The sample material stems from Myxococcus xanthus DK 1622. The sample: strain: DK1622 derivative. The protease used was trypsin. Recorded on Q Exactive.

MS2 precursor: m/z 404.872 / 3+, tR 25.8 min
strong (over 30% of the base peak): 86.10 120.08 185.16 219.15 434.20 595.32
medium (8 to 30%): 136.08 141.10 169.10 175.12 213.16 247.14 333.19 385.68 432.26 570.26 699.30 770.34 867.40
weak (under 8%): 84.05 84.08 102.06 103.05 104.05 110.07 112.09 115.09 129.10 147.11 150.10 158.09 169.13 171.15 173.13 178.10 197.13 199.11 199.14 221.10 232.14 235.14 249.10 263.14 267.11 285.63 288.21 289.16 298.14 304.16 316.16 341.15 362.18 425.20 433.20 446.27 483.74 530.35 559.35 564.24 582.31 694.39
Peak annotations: 175.12 (y(1) +R); 304.16 (y(2) +E); 433.20 (y(3) +E); 570.26 (y(4) +H); 285.63 (y(4)(2+)); 699.30 (y(5) +E); 770.34 (y(6) +A); 385.68 (y(6)(2+)); 867.40 (y(7) +P); 434.20 (y(7)(2+)); 483.74 (y(8)(2+) +V); 247.14 (b(2) +FV); 158.09 (y(1)-17); 341.15 (y(5)-18(2+)); 425.20 (y(7)-18(2+)); 219.15 (a(2)); 141.10 (int(PA-28)); 169.10 (int(PA)); 169.13 (int(VP-28)); 171.15 (int(VV-28)); 197.13 (int(VP)); 199.14 (int(VV)); 249.10 (int(EH-18)); 267.11 (int(EH)); 298.14 (int(PAE)); 564.24 (int(PAEHE)); 84.05 (imm(E-18)); 102.06 (imm(E)); 110.07 (imm(H)); 112.09 (imm(R-17)); 120.08 (imm(F))
ID: FVVPAEHEER (confidence 99%)
Molecular formula: C54H81N15O17
Share of listed intensity explained: 65%
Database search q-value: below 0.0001
From protein: Pirin family protein (MXAN_4358, Q1D492)
Position in protein: 199-208
Another precursor seems to contribute: LVYVTGR (2+), giving 213.16 (b(2)); 232.14 (y(2)); 333.19 (y(3)); 432.26 (y(4)); 595.32 (y(5)); 694.39 (y(6))